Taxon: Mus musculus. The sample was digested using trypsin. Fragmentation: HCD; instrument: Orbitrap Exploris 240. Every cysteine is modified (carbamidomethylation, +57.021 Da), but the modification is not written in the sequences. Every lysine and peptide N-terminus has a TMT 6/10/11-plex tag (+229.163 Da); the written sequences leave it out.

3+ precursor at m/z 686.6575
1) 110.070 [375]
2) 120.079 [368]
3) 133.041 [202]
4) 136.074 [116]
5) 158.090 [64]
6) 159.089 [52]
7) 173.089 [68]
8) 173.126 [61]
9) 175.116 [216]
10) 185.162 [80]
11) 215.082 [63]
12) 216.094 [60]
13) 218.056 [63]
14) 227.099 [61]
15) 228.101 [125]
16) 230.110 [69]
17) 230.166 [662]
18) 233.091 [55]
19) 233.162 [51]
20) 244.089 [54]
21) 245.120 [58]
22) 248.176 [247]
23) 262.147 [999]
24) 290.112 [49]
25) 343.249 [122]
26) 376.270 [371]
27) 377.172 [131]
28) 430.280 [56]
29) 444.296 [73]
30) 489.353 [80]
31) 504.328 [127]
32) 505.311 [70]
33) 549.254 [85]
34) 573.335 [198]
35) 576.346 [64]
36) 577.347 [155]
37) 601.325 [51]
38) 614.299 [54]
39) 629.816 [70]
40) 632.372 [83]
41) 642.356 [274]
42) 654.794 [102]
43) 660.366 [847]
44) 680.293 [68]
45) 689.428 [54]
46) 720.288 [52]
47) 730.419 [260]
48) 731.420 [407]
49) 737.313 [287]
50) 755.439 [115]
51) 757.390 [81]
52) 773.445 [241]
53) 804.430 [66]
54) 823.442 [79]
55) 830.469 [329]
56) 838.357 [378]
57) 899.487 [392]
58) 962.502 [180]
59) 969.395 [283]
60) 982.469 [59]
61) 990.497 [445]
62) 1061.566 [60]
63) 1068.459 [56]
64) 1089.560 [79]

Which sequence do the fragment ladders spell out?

From precursor m/z 686.6575 and charge 3+, the neutral mass comes to 2056.951 Da.

With water plus a proton (19.018) as the starting point, the y ladder from the C-terminus reads:
y1 175.116: +156.098 = R
y2 262.147: +87.031 = S
y3 377.172: +115.025 = D
y5 549.254: +172.082 = a gap that fits A + T (order open)
y6 680.293: +131.039 = M
y7 737.313: +57.020 = G
y8 838.357: +101.044 = T
y9 969.395: +131.038 = M
y10 1068.459: +99.064 = V
Whole peptide (MH+) minus the last y ion: 989.50 = an unassigned stretch

b series, read from the N-terminus, beginning at a proton (1.007):
b1 343.249: +342.242 = L/I with the terminal +229.16
b2 444.296: +101.047 = T
b3 573.335: +129.039 = E
b4 660.366: +87.031 = S
b5 773.445: +113.079 = L/I
b6 830.469: +57.024 = G
b7 990.497: +160.028 = C(+57.02)
b8 1089.560: +99.063 = V

So far the sequence reads LTESLGCVMTGM[172.082 Da]DSR, with masses in place of the unread parts. Mass does not tell L from I, so L stands for either.

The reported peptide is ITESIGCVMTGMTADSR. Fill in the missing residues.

172.082 Da is TA, whose residues add up to 172.085.
Total: 2056.979 Da calculated, 2056.951 Da from the precursor.

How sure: almost certain, 99%
Fragment annotation: 262.147: y2, 660.366: b4, 230.166: tag ion, 990.497: b7, 838.357: y8, 830.469: b6, 737.313: y7, 969.395: y9, 642.356: b4-H2O, 773.445: b5, 175.116: y1, 133.041: imm. C(cam), 573.335: b3, 962.502: a7, 377.172: y3, 343.249: b1, 755.439: b5-H2O, 549.254: y5, 632.372: a4, 1089.560: b8, 444.296: b2, 173.089: internal TA, 680.293: y6, 158.090: y1-NH3, 218.056: internal GC, 215.082: internal MT-H2O, 1061.566: a8, 216.094: y4-NH3 2+, 245.120: y2-NH3, 1068.459: y10, 233.091: internal MT, 720.288: y7-NH3, 290.112: internal MTG